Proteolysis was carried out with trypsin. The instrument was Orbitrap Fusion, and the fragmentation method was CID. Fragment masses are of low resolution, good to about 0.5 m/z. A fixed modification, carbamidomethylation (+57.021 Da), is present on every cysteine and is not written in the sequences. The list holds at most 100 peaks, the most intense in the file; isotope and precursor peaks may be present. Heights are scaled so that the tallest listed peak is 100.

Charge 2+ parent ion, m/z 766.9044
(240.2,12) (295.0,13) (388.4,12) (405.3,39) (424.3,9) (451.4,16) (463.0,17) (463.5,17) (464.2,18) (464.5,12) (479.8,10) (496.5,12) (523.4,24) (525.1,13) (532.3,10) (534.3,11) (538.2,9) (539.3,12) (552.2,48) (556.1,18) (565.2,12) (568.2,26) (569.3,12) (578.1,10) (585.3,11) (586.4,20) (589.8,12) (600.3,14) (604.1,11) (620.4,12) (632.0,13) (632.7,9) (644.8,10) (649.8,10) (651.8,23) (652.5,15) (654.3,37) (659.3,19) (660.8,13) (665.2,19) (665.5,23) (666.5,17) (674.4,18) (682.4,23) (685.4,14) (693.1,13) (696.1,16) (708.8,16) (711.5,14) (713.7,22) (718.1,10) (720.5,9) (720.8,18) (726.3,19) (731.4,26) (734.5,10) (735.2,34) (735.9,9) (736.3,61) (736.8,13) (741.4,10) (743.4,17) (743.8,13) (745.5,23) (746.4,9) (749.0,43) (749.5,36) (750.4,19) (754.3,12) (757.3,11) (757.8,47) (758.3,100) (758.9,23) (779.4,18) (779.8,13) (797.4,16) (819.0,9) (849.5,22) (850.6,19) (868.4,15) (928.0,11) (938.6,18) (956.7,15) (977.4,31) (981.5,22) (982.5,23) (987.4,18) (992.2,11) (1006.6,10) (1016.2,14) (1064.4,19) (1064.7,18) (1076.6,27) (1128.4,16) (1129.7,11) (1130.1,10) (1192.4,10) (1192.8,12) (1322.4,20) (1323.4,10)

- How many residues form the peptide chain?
  Peptide length = 13 residues.

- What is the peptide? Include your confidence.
  1. VLQQSQIALM(+15.99)TER, secure, 99%

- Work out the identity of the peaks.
  - 405.3: y3
- 451.4: b4-H2O
- 538.2: b5-H2O
- 539.3: b5-NH3
- 552.2: y4
- 556.1: b5
- 665.2: y5
- 736.3: y6
- 758.3: precursor-H2O++
- 779.4: b7-H2O
- 797.4: b7
- 849.5: y7
- 868.4: b8
- 977.4: y8
- 981.5: b9
- 1064.4: y9
- 1192.8: y10

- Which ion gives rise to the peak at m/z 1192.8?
  The peak at m/z 1192.8 belongs to y10, i.e. the last 10 residues (QSQIALMTER), charge 1+.

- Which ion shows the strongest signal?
  The peak at m/z 758.3 is the ion precursor-H2O++, which here means the whole peptide after loss of water.

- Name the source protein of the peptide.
  PCI domain-containing protein (AB1Y20_021161, A0AB34JKR1), residues 353 to 365.

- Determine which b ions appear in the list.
  b5, b7, b8 and b9.